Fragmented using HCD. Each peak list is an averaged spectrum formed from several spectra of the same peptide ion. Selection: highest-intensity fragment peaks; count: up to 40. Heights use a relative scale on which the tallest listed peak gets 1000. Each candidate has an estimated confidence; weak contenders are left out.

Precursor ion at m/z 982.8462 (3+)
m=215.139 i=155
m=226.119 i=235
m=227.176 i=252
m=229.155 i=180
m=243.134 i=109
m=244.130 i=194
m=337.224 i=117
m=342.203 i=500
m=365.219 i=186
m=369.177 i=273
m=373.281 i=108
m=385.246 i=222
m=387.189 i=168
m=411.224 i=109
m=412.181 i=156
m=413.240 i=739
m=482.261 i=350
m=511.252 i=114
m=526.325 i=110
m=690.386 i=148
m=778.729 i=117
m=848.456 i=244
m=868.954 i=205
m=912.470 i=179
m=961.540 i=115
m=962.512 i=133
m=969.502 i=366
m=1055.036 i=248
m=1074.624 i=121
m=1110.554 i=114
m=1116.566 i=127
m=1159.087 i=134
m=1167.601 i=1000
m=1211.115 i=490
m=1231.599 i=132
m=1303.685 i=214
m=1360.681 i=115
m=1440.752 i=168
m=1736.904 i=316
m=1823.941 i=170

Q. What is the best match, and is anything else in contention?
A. IIDALSPQGEVSPQAHNDLLSAGMELLK, 99%

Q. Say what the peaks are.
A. y3 at 373.281 | y6 at 690.386 | y8 at 848.456 | y9 at 961.540 | y10 at 1074.624 | y12 at 1303.685 | y13 at 1440.752 | y16 at 1736.904 | y16++ at 868.954 | y17 at 1823.941 | y17++ at 912.470 | y20++ at 1055.036 | y22++ at 1167.601 | y23++ at 1211.115 | y26++ at 1360.681 | b2 at 227.176 | b3 at 342.203 | b4 at 413.240 | b5 at 526.325 | y21-NH3++ at 1110.554 | y22-NH3++ at 1159.087 | a4 at 385.246 | EL-CO internal at 215.139 | PQ internal at 226.119 | EL internal at 243.134 | DALS internal at 387.189 | PQGE internal at 412.181 | PQGEV internal at 511.252

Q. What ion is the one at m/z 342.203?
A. That's b3 at m/z 342.203, in other words the first 3 residues (IID), charge 1+.